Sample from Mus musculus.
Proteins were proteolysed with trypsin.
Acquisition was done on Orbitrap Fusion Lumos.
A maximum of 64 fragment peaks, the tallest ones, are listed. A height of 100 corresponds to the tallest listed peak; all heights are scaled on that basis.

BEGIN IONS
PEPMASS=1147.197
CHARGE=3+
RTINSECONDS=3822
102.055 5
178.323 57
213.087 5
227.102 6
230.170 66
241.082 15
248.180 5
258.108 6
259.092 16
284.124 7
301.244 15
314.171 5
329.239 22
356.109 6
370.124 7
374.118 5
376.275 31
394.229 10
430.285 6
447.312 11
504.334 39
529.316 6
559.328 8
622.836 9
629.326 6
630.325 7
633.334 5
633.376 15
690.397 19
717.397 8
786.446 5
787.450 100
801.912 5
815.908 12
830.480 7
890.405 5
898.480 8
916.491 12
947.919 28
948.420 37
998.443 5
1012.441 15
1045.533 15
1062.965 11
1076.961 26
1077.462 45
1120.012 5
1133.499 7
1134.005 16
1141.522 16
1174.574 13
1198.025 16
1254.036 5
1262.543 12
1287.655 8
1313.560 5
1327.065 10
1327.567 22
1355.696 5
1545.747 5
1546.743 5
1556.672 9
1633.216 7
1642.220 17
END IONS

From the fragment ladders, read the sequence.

Precursor m/z 1147.197 at 3+ works out to 3438.569 Da neutral mass.

y series from the C-terminal end, starting value H2O + H+ (19.018):
y1 376.275: +357.257 = K(+229.16)
y2 447.312: +71.037 = A
y3 504.334: +57.022 = G
y4 633.376: +129.042 = perhaps E
y5 690.397: +57.021 = G
y6 787.450: +97.053 = P
y7 916.491: +129.041 = E
y8 1045.533: +129.042 = E
y9 1174.574: +129.041 = E
y10 1287.655: +113.081 = L/I
y12 1545.747: +258.092 = perhaps E + E
From the final y ion to the whole peptide (MH+): 1893.83 = an unread stretch

b ladder as read from the N-terminus, with a proton (1.007) as the base:
b1 329.239: +328.232 = V with the terminal +229.16
b2 430.285: +101.046 = T
b3 559.328: +129.043 = E
b5 717.397: +158.069 = a gap that fits A + S, or G + T (order open)
b6 830.480: +113.083 = L/I

From b 830.480, y 1545.747 and the neutral mass: 1064.36 = an unread stretch

From these steps alone: [+229.1629]-VTE[158.069 Da]L[1064.36 Da][258.092 Da]LEEEPG[129.042 Da]GAK[+229.1629]. Any L could be I.

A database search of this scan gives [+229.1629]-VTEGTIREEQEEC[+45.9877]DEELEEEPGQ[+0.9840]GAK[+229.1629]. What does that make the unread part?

158.069 = GT (calculated 158.069)
1064.36 = REEQEEC[+45.9877]D (calculated 1064.354)
258.092 = EE (calculated 258.085)
129.042 = Q[+0.9840] (calculated 129.043)
Peptide mass: 3438.570 Da (calculated).

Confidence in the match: confident, 99%
Fragment annotation:
y6: 787.450
cleaved tag: 230.170
b16^2 13C: 1077.462
y3: 504.334
b14^2 13C: 948.420
y1: 376.275
b14^2: 947.919
b16^2: 1076.961
b20^2 13C: 1327.567
b1: 329.239
y5: 690.397
internal EE: 259.092
b17^2 13C: 1134.005
b18^2: 1198.025
precursor-NH3^3: 1141.522
y8: 1045.533
a1: 301.244
internal EE-H2O: 241.082
y4: 633.376
b15^2: 1012.441
y9: 1174.574
y7: 916.491
b12^2: 815.908
b19^2: 1262.543
y2: 447.312
y6^2: 394.229
b20^2: 1327.065
b9^2: 622.836
b3: 559.328
b5: 717.397
y7-H2O: 898.480
y10: 1287.655
b17^2: 1133.499
b6: 830.480
internal EPG: 284.124
internal EP: 227.102
internal EQ: 258.108
b2: 430.285
internal DEE-H2O: 356.109
y12 13C: 1546.743
internal DEE: 374.118
b13^2: 890.405
immonium E: 102.055
y12: 1545.747
b10-NH3: 1355.696
b19-NH3^2: 1254.036